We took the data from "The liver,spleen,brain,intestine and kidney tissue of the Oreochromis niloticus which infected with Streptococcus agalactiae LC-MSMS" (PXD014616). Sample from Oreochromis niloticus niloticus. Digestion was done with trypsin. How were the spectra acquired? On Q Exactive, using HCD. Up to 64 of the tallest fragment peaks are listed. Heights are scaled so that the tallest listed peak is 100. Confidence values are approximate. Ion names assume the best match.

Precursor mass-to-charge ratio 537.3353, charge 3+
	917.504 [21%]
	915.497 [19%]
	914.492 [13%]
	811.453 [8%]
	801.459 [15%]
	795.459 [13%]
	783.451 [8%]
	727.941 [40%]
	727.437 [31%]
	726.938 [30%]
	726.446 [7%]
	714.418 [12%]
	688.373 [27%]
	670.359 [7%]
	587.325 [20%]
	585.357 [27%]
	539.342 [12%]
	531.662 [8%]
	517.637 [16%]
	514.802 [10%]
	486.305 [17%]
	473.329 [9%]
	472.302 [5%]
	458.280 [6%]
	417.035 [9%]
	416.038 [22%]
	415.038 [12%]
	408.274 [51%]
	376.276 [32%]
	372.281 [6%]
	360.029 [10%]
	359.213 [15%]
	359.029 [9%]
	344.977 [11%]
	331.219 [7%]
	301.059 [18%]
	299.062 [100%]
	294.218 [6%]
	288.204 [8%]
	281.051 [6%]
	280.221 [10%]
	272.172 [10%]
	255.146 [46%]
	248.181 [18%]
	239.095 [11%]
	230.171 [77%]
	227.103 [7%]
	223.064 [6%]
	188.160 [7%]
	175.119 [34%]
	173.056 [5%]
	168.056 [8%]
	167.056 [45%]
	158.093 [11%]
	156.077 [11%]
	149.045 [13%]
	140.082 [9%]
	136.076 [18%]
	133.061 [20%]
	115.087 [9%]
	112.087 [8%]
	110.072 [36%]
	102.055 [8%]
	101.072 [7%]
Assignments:
  230.171 cleaved tag
  408.274 b3^2+
  376.276 y1
  136.076 immonium Y
  795.459 y4
  539.342 y2
  531.662 precursor-17^3+
  101.072 immonium Q
  294.218 b1^2+
  472.302 b4^2+
Proposed peptides:
1. (tmt)-K(tmt)LDQQYK(tmt), probability 90%
Modifications: a TMT 6/10/11-plex tag on the N-terminus, a TMT 6/10/11-plex tag on K1 and a TMT 6/10/11-plex tag on K7
Calculated mass: 1608.9808 Da
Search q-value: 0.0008
Protein: SDS3 homolog, SIN3A corepressor complex component (SUDS3, A0A669EQV7)
Position in protein: 91-97
Taxon: Oreochromis niloticus
Precursor neutral mass: 1608.984 Da